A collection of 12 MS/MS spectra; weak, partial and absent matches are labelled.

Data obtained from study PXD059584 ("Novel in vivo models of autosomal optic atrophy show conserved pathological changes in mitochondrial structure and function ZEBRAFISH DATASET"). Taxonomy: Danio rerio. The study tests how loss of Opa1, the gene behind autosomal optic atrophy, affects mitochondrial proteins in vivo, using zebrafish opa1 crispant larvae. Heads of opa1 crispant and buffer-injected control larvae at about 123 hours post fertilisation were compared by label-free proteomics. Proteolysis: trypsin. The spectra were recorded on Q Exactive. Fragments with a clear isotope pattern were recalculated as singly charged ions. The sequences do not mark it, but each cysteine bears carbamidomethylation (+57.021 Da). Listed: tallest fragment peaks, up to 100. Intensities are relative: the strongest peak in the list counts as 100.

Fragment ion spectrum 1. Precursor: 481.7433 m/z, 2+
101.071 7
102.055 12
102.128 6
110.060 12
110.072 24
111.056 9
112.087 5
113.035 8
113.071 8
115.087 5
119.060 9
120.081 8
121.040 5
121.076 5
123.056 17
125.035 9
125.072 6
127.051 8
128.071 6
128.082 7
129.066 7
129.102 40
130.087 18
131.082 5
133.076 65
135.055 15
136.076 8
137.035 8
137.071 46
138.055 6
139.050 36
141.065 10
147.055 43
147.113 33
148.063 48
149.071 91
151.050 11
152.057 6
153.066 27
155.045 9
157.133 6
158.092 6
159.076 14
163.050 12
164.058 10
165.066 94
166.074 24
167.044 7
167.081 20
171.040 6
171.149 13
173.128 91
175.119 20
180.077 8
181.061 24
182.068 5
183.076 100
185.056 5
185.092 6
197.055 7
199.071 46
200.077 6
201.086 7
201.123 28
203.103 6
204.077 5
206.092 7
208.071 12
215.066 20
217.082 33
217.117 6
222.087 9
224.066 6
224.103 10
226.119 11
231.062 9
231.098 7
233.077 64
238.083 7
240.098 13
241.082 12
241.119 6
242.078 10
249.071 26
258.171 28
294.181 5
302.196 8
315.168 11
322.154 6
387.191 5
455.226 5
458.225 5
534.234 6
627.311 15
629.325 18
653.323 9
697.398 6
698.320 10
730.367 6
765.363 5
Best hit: no confident match

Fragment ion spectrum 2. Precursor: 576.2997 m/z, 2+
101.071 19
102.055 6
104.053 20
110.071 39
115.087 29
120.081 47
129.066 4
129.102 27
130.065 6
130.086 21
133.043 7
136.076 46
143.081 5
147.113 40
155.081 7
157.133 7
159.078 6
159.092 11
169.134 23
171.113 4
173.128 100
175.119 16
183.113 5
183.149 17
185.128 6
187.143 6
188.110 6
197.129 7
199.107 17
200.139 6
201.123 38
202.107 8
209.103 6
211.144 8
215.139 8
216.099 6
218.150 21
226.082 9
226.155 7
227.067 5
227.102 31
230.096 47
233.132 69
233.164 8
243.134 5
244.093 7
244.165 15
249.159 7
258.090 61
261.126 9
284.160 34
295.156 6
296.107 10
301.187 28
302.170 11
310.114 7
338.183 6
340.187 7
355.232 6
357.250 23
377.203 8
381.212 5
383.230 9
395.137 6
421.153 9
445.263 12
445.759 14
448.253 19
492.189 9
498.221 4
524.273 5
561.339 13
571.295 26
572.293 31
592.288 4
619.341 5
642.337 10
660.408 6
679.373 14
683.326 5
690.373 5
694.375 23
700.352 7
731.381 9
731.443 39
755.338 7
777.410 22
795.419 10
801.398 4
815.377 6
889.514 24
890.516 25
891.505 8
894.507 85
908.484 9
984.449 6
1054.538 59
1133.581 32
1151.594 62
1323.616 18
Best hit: not identified

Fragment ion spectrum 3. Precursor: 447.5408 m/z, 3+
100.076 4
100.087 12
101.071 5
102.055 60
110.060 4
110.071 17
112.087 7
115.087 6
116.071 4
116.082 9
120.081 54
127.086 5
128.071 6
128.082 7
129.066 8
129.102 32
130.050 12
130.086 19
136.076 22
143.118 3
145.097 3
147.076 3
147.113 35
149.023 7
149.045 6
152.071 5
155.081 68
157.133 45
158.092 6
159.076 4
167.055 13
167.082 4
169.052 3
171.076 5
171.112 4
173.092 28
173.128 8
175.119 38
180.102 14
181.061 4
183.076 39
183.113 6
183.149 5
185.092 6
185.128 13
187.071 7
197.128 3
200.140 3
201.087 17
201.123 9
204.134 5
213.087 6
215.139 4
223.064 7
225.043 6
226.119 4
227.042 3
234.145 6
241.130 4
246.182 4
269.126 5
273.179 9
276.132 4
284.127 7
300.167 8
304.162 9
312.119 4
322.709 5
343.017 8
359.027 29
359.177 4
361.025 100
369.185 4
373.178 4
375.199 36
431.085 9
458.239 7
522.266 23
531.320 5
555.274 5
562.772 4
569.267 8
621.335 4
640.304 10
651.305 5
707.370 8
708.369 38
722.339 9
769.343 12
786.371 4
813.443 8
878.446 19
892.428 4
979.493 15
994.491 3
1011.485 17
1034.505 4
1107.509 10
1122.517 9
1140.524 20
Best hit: unknown

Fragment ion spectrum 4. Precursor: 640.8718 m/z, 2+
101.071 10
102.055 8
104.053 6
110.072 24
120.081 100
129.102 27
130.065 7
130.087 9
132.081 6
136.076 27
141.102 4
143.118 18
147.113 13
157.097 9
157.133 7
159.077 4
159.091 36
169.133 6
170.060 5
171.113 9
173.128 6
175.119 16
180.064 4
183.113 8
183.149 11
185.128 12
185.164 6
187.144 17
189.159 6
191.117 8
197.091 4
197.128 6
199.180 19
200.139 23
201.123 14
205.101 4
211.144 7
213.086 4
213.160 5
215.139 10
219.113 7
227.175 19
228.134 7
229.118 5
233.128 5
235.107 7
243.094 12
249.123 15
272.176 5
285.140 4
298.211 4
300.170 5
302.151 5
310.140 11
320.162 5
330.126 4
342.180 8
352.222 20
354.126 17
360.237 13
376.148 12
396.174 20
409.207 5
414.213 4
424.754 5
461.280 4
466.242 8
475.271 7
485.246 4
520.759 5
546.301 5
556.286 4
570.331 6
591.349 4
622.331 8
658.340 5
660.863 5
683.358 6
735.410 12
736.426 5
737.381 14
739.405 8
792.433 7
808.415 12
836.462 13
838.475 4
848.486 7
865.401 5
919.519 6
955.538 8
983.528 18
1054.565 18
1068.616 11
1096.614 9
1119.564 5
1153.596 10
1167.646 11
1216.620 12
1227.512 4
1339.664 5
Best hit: not identified

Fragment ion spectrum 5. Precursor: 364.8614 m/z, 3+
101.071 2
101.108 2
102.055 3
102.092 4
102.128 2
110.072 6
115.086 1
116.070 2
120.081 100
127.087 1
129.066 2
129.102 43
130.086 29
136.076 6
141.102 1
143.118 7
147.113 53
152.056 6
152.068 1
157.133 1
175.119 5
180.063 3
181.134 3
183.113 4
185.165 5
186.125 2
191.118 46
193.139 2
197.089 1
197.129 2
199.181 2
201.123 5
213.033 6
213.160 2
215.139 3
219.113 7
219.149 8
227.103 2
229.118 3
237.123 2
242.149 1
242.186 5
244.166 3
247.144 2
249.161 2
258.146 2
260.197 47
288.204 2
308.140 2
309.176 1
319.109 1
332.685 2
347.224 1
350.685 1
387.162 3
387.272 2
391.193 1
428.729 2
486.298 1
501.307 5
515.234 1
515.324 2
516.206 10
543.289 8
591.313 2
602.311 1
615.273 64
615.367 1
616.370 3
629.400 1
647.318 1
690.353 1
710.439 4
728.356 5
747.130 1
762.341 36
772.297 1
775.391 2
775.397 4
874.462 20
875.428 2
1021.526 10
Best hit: AFVERDDIK (75%); other (25%)
What each peak is: 101.108 is immonium K, 102.055 is immonium E, 120.081 is immonium F, 129.102 is y(1)-H2O, 130.086 is y(1)-NH3, 147.113 is y(1), 191.118 is a(2), 201.123 is int(VE-CO), 219.113 is b(2), 219.149 is int(FV-CO), 229.118 is int(VE), 242.186 is y(2)-H2O, 247.144 is int(FV), 260.197 is y(2), 387.162 is int(RDD), 428.729 is y(7)-H2O^2, 516.206 is int(ERDD), 775.397 is y(6), 874.462 is y(7), 1021.526 is y(8)

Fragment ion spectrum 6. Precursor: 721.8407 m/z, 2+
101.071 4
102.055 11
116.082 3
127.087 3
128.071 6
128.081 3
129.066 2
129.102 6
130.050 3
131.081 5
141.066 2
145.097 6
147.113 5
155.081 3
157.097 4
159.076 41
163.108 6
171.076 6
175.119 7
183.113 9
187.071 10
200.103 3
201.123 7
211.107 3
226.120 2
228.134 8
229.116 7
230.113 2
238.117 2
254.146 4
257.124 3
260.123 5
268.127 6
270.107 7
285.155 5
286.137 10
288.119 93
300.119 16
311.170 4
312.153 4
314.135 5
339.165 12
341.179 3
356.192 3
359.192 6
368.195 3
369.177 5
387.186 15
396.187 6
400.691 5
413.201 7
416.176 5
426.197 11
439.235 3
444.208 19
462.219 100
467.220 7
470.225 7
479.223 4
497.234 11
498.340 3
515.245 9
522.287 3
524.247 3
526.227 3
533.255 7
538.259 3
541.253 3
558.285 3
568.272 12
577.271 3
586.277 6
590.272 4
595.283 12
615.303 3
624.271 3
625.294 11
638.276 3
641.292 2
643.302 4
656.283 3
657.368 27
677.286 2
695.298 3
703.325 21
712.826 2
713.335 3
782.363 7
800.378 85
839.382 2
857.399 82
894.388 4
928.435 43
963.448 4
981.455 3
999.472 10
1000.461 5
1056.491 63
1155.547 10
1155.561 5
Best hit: unidentified

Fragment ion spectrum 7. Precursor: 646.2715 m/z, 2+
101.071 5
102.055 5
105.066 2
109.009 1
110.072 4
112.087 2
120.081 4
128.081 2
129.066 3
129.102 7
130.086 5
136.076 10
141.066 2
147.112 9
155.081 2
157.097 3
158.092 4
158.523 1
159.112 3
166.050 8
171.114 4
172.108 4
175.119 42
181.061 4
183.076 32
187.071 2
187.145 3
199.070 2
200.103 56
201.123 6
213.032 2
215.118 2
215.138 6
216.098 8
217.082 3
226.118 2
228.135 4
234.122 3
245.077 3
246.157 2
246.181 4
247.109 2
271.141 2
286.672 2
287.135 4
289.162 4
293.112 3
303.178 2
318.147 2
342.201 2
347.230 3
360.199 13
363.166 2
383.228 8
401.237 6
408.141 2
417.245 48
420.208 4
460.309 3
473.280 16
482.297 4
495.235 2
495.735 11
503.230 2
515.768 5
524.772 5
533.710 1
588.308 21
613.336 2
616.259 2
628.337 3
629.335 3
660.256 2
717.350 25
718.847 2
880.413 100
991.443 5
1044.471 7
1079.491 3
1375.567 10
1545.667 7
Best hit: no reliable match

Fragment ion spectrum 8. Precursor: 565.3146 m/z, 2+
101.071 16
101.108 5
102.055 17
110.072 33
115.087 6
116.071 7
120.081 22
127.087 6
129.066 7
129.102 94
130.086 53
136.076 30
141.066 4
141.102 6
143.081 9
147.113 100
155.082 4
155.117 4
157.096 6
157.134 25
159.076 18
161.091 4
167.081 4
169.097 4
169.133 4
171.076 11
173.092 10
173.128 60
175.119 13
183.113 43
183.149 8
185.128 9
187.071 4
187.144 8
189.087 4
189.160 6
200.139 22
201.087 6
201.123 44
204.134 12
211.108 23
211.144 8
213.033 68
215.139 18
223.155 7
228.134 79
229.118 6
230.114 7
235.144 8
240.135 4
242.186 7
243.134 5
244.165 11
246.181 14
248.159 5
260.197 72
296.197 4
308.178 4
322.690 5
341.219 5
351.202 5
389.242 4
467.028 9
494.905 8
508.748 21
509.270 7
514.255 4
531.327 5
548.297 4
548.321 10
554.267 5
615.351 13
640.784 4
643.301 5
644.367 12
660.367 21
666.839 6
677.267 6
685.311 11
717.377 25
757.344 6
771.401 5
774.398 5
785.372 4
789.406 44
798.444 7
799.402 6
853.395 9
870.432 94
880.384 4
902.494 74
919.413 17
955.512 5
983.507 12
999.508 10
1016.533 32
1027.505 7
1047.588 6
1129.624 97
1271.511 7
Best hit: LNIEERDIK (99%)
Mods: none
What each peak is: 101.108 is immonium K, 102.055 is immonium E, 129.102 is y(1)-H2O, 130.086 is y(1)-NH3, 147.113 is y(1), 200.139 is a(2), 211.108 is b(2)-NH3, 228.134 is b(2), 242.186 is y(2)-H2O, 260.197 is y(2), 341.219 is b(3), 531.327 is y(4), 660.367 is y(5), 771.401 is y(6)-H2O, 789.406 is y(6), 870.432 is b(7), 902.494 is y(7), 983.507 is b(8), 999.508 is y(8)-NH3, 1016.533 is y(8), 1129.624 is prec

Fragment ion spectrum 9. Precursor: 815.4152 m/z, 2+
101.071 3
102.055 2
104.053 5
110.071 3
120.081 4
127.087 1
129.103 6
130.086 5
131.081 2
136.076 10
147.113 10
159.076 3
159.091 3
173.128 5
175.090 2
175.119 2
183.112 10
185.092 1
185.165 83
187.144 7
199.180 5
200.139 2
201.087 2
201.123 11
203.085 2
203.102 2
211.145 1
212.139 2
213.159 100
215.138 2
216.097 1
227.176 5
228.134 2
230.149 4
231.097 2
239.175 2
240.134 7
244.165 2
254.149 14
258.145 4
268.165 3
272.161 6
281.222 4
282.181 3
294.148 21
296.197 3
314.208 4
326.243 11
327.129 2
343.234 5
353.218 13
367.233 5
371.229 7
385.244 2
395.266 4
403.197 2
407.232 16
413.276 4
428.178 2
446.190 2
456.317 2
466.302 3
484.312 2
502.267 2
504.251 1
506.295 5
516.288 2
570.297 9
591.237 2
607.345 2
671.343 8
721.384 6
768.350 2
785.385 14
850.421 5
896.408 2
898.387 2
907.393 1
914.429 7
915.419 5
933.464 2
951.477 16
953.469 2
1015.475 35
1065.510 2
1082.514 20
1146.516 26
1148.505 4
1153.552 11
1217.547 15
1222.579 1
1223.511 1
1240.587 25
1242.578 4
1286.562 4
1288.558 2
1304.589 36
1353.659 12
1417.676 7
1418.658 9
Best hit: VLLSAMTENTYLM(+15.99)K (99%)
Mods: oxidation on M13
What each peak is: 102.055 is immonium E, 104.053 is immonium M, 129.103 is y(1)-H2O, 130.086 is y(1)-NH3, 131.081 is int(SA-CO), 136.076 is immonium Y, 147.113 is y(1), 159.076 is int(SA), 173.128 is int(LS-CO), 175.090 is int(AM-CO), 183.112 is int(LS-H2O), 185.165 is a(2), 199.180 is int(LL-CO), 201.123 is int(LS), 203.085 is int(AM), 203.102 is int(TE-CO), 213.159 is b(2), 216.097 is int(NT), 227.176 is int(LL), 230.149 is y(2)-CH4SO, 231.097 is int(TE), 254.149 is int(LSA-H2O), 272.161 is int(LSA), 294.148 is y(2), 296.197 is int(LLS-H2O), 314.208 is int(LLS), 326.243 is b(3), 343.234 is y(3)-CH4SO, 385.244 is int(LLSA), 395.266 is b(4)-H2O, 407.232 is y(3), 413.276 is b(4), 446.190 is int(TENT), 456.317 is a(5), 466.302 is b(5)-H2O, 484.312 is b(5), 506.295 is y(4)-CH4SO, 570.297 is y(4), 607.345 is y(5)-CH4SO, 671.343 is y(5), 721.384 is y(6)-CH4SO, 785.385 is y(6), 914.429 is y(7), 951.477 is y(8)-CH4SO, 1015.475 is y(8), 1082.514 is y(9)-CH4SO, 1146.516 is y(9), 1153.552 is y(10)-CH4SO, 1217.547 is y(10), 1240.587 is y(11)-CH4SO, 1304.589 is y(11), 1417.676 is y(12)

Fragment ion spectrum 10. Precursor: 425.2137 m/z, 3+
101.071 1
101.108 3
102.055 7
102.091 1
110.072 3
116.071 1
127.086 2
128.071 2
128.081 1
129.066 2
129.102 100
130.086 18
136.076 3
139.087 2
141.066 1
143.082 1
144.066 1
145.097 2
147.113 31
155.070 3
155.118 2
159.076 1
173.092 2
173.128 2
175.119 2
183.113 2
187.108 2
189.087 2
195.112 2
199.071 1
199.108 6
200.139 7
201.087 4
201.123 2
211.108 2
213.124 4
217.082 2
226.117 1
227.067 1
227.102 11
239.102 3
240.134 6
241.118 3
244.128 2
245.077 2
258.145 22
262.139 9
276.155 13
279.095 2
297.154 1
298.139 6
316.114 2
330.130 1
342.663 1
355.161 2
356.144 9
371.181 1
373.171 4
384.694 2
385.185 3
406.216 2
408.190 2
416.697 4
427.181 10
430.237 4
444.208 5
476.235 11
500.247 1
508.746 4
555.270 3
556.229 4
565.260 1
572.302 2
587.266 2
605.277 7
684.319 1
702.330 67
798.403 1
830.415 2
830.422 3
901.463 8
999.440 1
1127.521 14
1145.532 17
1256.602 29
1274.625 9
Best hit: KEDAKPEAEEK (99%)
Mods: none
What each peak is: 101.108 is a(1), 102.055 is immonium E, 129.102 is y(1)-H2O, 130.086 is y(1)-NH3, 147.113 is y(1), 173.092 is int(EA-CO), 199.108 is int(PE-CO), 200.139 is int(AK), 201.087 is int(EA), 217.082 is int(ED-CO), 227.067 is int(ED-H2O), 227.102 is int(PE), 240.134 is b(2)-H2O, 241.118 is b(2)-NH3, 245.077 is int(ED), 258.145 is b(2), 276.155 is y(2), 298.139 is int(PEA), 316.114 is int(EDA), 330.130 is int(EAE), 342.663 is y(6)-H2O^2, 355.161 is b(3)-H2O, 356.144 is b(3)-NH3, 373.171 is b(3), 427.181 is b(4)-NH3, 444.208 is b(4), 476.235 is y(4), 508.746 is y(9)^2, 556.229 is int(PEAEE), 572.302 is b(5), 587.266 is y(5)-H2O, 605.277 is y(5), 684.319 is y(6)-H2O, 702.330 is y(6), 798.403 is b(7), 830.422 is y(7), 901.463 is y(8), 1127.521 is b(10), 1145.532 is y(10)

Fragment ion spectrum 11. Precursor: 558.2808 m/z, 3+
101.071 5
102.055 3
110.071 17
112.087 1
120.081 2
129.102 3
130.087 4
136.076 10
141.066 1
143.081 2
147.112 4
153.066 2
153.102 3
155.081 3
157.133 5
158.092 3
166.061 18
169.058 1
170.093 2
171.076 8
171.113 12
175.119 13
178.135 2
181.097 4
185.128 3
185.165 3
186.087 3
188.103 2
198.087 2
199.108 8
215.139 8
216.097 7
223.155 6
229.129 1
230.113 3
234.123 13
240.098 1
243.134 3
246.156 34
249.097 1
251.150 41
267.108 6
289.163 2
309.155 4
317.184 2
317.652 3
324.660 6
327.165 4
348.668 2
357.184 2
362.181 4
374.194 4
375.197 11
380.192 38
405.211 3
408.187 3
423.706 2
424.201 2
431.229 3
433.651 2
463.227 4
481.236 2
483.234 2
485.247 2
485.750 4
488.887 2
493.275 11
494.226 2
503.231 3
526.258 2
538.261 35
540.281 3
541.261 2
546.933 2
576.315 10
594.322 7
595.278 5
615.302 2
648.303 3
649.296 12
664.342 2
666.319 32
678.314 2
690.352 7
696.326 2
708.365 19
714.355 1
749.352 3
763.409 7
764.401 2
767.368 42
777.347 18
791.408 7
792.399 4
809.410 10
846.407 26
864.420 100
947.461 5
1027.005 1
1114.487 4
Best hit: IHELTNTPTQYEAR (99%)
Mods: none
What each peak is: 101.071 is immonium Q, 102.055 is immonium E, 110.071 is immonium H, 112.087 is immonium R-NH3, 136.076 is immonium Y, 158.092 is y(1)-NH3, 171.113 is int(TP-CO), 175.119 is y(1), 181.097 is int(TP-H2O), 188.103 is y(3)^2, 198.087 is int(TN-H2O), 199.108 is int(TP), 215.139 is int(LT), 216.097 is int(TN), 223.155 is a(2), 229.129 is y(2)-NH3, 230.113 is int(TQ), 243.134 is int(EL), 246.156 is y(2), 249.097 is int(HE-H2O), 251.150 is b(2), 267.108 is int(HE), 309.155 is int(PTQ-H2O), 324.660 is y(5)-H2O^2, 327.165 is int(PTQ), 357.184 is y(3)-H2O, 362.181 is b(3)-H2O, 375.197 is y(3), 380.192 is b(3), 405.211 is b(7)^2, 423.706 is y(7)-H2O^2, 424.201 is y(7)-NH3^2, 481.236 is int(HELT), 483.234 is y(8)^2, 493.275 is b(4), 538.261 is y(4), 576.315 is b(5)-H2O, 594.322 is b(5), 648.303 is y(5)-H2O, 649.296 is y(5)-NH3, 666.319 is y(5), 690.352 is b(6)-H2O, 708.365 is b(6), 749.352 is y(6)-H2O, 767.368 is y(6), 791.408 is b(7)-H2O, 809.410 is b(7), 846.407 is y(7)-H2O, 864.420 is y(7), 947.461 is y(8)-H2O

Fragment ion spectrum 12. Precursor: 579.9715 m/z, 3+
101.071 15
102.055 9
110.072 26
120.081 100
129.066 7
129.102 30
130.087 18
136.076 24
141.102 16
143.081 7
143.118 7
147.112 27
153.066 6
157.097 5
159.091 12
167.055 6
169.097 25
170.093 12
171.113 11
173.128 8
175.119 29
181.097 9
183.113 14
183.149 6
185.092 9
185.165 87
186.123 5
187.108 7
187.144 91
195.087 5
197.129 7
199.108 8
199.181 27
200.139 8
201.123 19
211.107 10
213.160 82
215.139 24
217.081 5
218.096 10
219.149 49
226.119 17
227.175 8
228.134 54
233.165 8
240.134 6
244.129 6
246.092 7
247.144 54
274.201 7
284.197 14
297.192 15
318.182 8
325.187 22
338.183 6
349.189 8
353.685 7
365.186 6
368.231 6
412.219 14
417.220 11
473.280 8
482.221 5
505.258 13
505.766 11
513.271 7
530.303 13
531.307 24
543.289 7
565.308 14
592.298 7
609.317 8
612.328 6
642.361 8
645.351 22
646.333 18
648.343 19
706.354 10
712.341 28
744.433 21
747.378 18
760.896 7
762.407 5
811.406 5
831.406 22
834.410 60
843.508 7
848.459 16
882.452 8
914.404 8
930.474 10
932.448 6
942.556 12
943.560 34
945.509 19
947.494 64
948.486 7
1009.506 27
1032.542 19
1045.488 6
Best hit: VFAPAGVSPTVM(+15.99)NLYR (99%)
Mods: oxidation on M12
What each peak is: 120.081 is immonium F, 136.076 is immonium Y, 175.119 is y(1), 219.149 is a(2), 226.119 is int(PAG), 228.134 is int(AGV), 240.134 is int(APA), 244.129 is int(GVS), 247.144 is b(2), 318.182 is b(3), 325.187 is int(PAGV), 338.183 is y(2), 412.219 is int(PAGVS), 505.258 is y(8)^2, 543.289 is b(6), 565.308 is y(4), 642.361 is b(7), 648.343 is y(5)-CH4SO, 712.341 is y(5), 811.406 is y(6), 848.459 is y(7)-CH4SO, 945.509 is y(8)-CH4SO, 1009.506 is y(8), 1032.542 is y(9)-CH4SO